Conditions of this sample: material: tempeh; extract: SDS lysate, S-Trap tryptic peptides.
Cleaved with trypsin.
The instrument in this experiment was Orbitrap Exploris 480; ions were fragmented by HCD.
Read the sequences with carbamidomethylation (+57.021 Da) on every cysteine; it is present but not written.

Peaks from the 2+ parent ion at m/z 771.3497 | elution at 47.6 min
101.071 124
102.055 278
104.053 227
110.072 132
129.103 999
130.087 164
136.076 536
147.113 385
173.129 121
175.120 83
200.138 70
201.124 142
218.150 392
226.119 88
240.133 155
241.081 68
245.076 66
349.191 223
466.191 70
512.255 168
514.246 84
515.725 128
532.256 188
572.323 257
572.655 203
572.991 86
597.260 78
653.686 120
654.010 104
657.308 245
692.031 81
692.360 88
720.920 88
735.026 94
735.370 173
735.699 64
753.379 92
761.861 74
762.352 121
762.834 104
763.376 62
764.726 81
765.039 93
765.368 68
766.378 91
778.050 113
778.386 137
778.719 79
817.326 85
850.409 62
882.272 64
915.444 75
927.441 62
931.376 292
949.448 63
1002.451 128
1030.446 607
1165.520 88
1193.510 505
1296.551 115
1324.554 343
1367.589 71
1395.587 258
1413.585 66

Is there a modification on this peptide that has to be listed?
Yes. Modification list: acetylation on the N-terminus.

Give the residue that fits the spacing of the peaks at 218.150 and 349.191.
That is a gap of 131.041, so it matches methionine (M) (residue mass 131.040).

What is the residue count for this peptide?
13 residues in total.

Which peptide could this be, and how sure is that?
(ac)-ADSSREENVYMAK (99%)

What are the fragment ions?
129.103 y1-H2O, 1030.446 b9, 136.076 immonium Y, 1193.510 b10, 218.150 y2, 147.113 y1, 1324.554 b11, 931.376 b8, 102.055 immonium E, 1395.587 b12, 657.308 y11++, 104.053 immonium M, 349.191 y3, 512.255 y4, 130.087 y1-NH3, 201.124 y2-NH3, 1002.451 a9, 515.725 b9++, 762.352 precursor-H2O++, 1296.551 a11, 762.834 precursor-NH3++, 1165.520 a10, 597.260 b10++, 1367.589 a12, 466.191 b8++, 200.138 y2-H2O

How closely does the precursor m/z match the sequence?
Expected m/z 771.3487; deviation +1.3 ppm.